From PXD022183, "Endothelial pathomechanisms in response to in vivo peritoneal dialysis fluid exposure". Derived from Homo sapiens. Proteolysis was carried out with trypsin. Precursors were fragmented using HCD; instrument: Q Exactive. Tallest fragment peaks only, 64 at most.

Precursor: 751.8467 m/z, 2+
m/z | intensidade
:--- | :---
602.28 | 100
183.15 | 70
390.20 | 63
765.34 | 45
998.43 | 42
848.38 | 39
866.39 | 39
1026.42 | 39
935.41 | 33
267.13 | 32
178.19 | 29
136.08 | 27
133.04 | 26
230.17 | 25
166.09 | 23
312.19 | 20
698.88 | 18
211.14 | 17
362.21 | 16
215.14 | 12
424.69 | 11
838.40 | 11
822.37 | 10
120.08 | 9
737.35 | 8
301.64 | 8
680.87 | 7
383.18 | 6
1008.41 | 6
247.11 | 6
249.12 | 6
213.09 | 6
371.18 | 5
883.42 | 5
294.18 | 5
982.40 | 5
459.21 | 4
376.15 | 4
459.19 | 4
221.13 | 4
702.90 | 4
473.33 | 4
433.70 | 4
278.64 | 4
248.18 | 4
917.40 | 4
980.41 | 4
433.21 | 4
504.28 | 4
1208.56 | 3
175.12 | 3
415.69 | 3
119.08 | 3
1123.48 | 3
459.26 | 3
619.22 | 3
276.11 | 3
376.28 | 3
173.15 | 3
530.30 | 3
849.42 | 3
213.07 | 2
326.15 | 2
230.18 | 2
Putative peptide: (tmt)-C(cam)PDYTC(cam)PITF
Confidence in the match: 0.99
Molecular formula: C64[13C]4H100N13[15N]O20S2
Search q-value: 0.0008
From protein: Collagen alpha-1(VI) chain (COL6A1, P12109)
Taxon: Homo sapiens
Precursor neutral mass: 1501.679 Da
Fragment ions: b3 (602.28) | int PI-CO (183.15) | b1 (390.20) | b4 (765.34) | y8-H2O (998.43) | b5-H2O (848.38) | b5 (866.39) | b6 (1026.42) | y2 (267.13) | imm(Y) (136.08) | imm(C(cam)) (133.04) | whole tag (230.17) | y1 (166.09) | int PIT (312.19) | int PI (211.14) | a1 (362.21) | int IT (215.14) | a5 (838.40) | imm(F) (120.08) | a4 (737.35) | b6-H2O (1008.41) | y2-H2O (249.12) | int PD (213.09) | int C(cam)PI (371.18) | int PIT-H2O (294.18) | int PDY (376.15) | b7 (1123.48) | a2 (459.26)